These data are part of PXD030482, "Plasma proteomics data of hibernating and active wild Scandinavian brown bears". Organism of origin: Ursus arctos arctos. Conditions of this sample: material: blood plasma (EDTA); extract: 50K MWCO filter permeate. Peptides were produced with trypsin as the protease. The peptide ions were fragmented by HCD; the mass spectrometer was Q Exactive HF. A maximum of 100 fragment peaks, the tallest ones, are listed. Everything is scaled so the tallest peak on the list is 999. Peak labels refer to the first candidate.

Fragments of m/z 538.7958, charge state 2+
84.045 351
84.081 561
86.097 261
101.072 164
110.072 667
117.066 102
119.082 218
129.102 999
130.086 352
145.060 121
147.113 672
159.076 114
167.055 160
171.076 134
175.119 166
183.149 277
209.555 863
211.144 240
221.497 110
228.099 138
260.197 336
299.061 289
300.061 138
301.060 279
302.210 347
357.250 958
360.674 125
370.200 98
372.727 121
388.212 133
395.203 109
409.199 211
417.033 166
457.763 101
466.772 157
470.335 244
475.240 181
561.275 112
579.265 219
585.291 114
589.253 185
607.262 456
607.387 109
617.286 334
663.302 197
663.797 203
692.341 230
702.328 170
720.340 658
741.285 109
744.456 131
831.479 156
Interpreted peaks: 147.113 = y1+ +K | 260.197 = y2+ +L | 357.250 = y3+ +P | 470.335 = y4+ +L | 607.387 = y5+ +H | 744.456 = y6+ +H | 372.727 = y6++ | 831.479 = y7+ +S | 466.772 = y8++ +T | 145.060 = b2+ +GS | 607.262 = b6+ | 720.340 = b7+ +L | 360.674 = b7++ | 409.199 = b8++ +P | 129.102 = y1-H2O+ | 130.086 = y1-NH3+ | 457.763 = y8-H2O++ | 228.099 = b3-H2O+ | 589.253 = b6-H2O+ | 702.328 = b7-H2O+ | 117.066 = a2+ | 579.265 = a6+ | 183.149 = internal-LP-CO | 211.144 = internal-LP | 388.212 = internal-HHL | 475.240 = internal-SHHL | 84.081 = imm. K-NH3 | 86.097 = imm. L/I | 110.072 = imm. H
Best match: GSTSHHLPLK
Probability correct: 0.99
Chemical formula: C47H77N15O14
Intensity explained: 64%
Bonds covered: 8 of 9
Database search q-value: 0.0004
Order taken from the database: G1-S2